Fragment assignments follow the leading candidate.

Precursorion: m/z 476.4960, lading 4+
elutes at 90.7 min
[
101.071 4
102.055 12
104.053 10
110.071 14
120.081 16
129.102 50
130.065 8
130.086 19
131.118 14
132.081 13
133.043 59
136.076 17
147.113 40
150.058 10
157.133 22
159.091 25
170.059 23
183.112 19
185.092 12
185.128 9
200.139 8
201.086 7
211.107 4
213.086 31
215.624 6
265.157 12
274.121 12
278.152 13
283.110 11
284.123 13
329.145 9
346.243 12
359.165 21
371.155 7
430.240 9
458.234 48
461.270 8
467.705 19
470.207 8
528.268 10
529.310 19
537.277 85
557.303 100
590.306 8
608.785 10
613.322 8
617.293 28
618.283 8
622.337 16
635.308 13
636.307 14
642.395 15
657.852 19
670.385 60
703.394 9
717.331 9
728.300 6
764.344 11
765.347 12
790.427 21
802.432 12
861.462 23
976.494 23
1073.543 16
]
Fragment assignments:
- imm E, 102.06
- y1-H2O, 129.10
- y1-NH3, 130.09
- imm C(cam), 133.04
- y1, 147.11
- int. PD-CO, 185.09
- int. AK, 200.14
- int. PD, 213.09
- int. IC(+57.02), 274.12
- int. PDA, 284.12
- y3, 346.24
- b3, 359.17
- int. PDAS, 371.16
- a4, 430.24
- b4, 458.23
- y4, 461.27
- y10-H2O++, 528.27
- a5, 529.31
- y10++, 537.28
- b5, 557.30
- y5, 590.31
- y11-NH3++, 608.79
- y11++, 617.29
- a6, 642.40
- b6, 670.39
- y6, 703.39
- y7, 790.43
- y8, 861.46
- y9, 976.49
- y10, 1073.54
Proposed sequence: SRDVVIC(+57.02)PDASLEDAKK
Match confidence: confident, 99%
Molecular formula: C79H135N23O29S; Explained intensity: 65%; Cleavages seen: 13 of 16; Observed mass: 1901.955 Da; Stretches of unproven order: S1-D3, A15-K16

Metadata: The sample analysed here came from Homo sapiens. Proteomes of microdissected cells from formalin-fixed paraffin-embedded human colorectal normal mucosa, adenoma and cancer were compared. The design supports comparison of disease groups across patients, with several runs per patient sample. The sample: material: colorectal tissue, microdissected cells (FFPE); clinical group: normal mucosa. Precursor fragmentation: HCD.